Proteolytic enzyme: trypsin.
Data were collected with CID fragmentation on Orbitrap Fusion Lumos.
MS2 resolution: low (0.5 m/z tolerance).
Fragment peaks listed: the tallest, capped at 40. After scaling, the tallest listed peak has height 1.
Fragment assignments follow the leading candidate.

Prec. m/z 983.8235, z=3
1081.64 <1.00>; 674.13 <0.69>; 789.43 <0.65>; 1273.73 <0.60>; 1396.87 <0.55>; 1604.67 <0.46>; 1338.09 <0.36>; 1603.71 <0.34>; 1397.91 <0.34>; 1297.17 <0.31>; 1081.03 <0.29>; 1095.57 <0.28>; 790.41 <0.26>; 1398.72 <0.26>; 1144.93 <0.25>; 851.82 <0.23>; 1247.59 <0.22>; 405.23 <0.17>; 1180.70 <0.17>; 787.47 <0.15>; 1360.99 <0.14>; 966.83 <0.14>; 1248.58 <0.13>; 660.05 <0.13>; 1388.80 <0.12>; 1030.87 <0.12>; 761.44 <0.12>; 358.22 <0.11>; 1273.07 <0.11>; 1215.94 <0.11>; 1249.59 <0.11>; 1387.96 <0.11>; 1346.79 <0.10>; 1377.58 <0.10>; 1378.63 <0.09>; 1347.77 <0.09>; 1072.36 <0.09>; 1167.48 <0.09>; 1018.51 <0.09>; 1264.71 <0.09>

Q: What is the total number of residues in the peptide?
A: 22 residues in total.

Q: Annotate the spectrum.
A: 405.23 [y3] | 761.44 [y7] | 1018.51 [y9] | 1377.58 [y12] | 1603.71 [y14] | 1081.03 [y17(2+)] | 1167.48 [y19(2+)] | 358.22 [b1] | 789.43 [b5] | 1346.79 [b8] | 674.13 [b8(2+)] | 851.82 [b11(2+)] | 966.83 [b13(2+)] | 1030.87 [b14(2+)] | 1144.93 [b16(2+)] | 1215.94 [b18(2+)] | 1273.07 [b19(2+)] | 1338.09 [b20(2+)] | 790.41 [b5 M+1] | 1347.77 [b8 M+1] | 1378.63 [y12 M+1]

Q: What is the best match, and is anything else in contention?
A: (tmt)-QVC(cam)GDSIK(tmt)PEETEQEVAADETR - 0.99

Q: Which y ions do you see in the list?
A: y3, y7, y9, y12, y14, y17 and y19.

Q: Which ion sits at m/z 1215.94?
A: What appears at m/z 1215.94 is b18(2+), namely the first 18 residues (QVCGDSIKPEETEQEVAA), charge 2+.

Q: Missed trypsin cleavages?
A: Missed sites: 0.